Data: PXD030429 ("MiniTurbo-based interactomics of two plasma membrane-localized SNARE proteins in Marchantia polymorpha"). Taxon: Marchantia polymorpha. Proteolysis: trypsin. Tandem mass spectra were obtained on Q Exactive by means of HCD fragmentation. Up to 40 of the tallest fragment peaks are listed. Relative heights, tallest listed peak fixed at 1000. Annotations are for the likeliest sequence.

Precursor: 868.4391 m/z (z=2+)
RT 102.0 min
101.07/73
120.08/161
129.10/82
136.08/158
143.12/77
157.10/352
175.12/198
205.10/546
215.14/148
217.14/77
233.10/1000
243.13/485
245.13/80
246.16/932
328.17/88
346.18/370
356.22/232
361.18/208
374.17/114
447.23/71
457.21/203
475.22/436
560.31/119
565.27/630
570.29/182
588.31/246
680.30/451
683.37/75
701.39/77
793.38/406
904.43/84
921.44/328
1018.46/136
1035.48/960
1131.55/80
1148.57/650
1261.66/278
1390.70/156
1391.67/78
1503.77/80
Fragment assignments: 101.07 is imm. Q | 120.08 is imm. F | 175.12 is y1 | 205.10 is a2 | 215.14 is int. LE-CO | 217.14 is int. ML-CO | 233.10 is b2 | 243.13 is int. LE | 245.13 is int. ML | 246.16 is y2 | 328.17 is b3-H2O | 346.18 is b3 | 356.22 is int. LEL | 361.18 is y3 | 374.17 is int. MLE | 447.23 is a4 | 457.21 is b4-H2O | 475.22 is b4 | 560.31 is a5 | 565.27 is y5 | 570.29 is b5-H2O | 588.31 is b5 | 680.30 is y6 | 701.39 is b6 | 793.38 is y7 | 921.44 is y8 | 1018.46 is y9-NH3 | 1035.48 is y9 | 1131.55 is y10-NH3 | 1148.57 is y10 | 1261.66 is y11 | 1390.70 is y12 | 1503.77 is y13
Top hit: TMLELLNQLDGFDAR (confident, 99%)
Modified residues: none
Elemental formula: C75H122N20O25S
Share of listed intensity explained: 92%
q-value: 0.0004
Taxon: Marchantia polymorpha
Order not fixed by the main ion series: T1-M2, G11-F12